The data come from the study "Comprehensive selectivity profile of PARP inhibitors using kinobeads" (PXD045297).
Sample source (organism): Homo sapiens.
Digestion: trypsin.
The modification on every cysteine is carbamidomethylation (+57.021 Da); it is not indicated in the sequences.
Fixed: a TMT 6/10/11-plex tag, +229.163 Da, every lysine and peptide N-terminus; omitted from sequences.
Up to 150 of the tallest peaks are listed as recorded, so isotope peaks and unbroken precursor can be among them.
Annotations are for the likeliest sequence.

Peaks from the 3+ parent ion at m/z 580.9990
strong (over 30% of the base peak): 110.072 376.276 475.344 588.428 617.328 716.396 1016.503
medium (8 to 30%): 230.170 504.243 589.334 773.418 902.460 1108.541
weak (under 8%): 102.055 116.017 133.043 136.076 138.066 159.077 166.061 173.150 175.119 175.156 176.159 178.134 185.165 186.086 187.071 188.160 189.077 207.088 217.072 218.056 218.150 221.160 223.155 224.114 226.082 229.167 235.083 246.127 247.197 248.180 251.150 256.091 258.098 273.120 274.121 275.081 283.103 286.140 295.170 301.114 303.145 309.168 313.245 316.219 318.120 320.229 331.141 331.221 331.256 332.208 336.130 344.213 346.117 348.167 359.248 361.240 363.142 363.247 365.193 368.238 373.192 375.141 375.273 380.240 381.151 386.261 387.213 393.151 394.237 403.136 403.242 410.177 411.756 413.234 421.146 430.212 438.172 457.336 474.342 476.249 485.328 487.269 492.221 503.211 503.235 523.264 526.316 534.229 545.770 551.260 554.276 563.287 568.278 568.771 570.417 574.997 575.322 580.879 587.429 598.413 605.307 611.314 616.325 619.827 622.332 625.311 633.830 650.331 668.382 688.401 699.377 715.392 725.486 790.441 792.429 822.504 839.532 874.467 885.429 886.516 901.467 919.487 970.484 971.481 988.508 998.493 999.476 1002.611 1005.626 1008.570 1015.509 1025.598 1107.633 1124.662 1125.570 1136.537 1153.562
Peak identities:
| m/z | ion |
|---|---|
| 376.276 | y1 |
| 475.344 | y2 |
| 588.428 | y3 |
| 725.486 | y4 |
| 363.247 | y4++ |
| 839.532 | y5 |
| 1025.598 | y7 |
| 1124.662 | y8 |
| 344.213 | b1 |
| 504.243 | b2 |
| 617.328 | b3 |
| 716.396 | b4 |
| 773.418 | b5 |
| 902.460 | b6 |
| 1016.503 | b7 |
| 1153.562 | b8 |
| 633.830 | b9++ |
| 359.248 | y1-NH3 |
| 457.336 | y2-H2O |
| 570.417 | y3-H2O |
| 822.504 | y5-NH3 |
| 411.756 | y5-NH3++ |
| 1008.570 | y7-NH3 |
| 1107.633 | y8-NH3 |
| 885.429 | b6-NH3 |
| 998.493 | b7-H2O |
| 999.476 | b7-NH3 |
| 1136.537 | b8-NH3 |
| 568.278 | b8-H2O++ |
| 568.771 | b8-NH3++ |
| 625.311 | b9-NH3++ |
| 316.219 | a1 |
| 476.249 | a2 |
| 589.334 | a3 |
| 688.401 | a4 |
| 874.467 | a6 |
| 988.508 | a7 |
| 1125.570 | a8 |
| 574.997 | parent-H2O+++ |
| 575.322 | parent-NH3+++ |
| 159.077 | int GE-CO |
| 187.071 | int GE |
| 223.155 | int HL-CO |
| 246.127 | int CL-CO |
| 251.150 | int HL |
| 274.121 | int CL |
| 283.103 | int GEN-H2O |
| 286.140 | int VGE |
| 301.114 | int GEN |
| 363.142 | int ENH-H2O |
| 365.193 | int NHL |
| 373.192 | int CLV |
| 381.151 | int ENH |
| 430.212 | int CLVG |
| 438.172 | int GENH |
| 102.055 | imm(E) |
| 110.072 | imm(H) |
| 133.043 | imm(C(cam)) |
| 230.170 | tag ion |
Hits:
1. NCLVGENHLVK (99%)
Modifications: only the fixed ones
Precursor mass error: -0.4 ppm
Matched intensity: 80%
Species: Homo sapiens
Precursor neutral mass: 1739.975 Da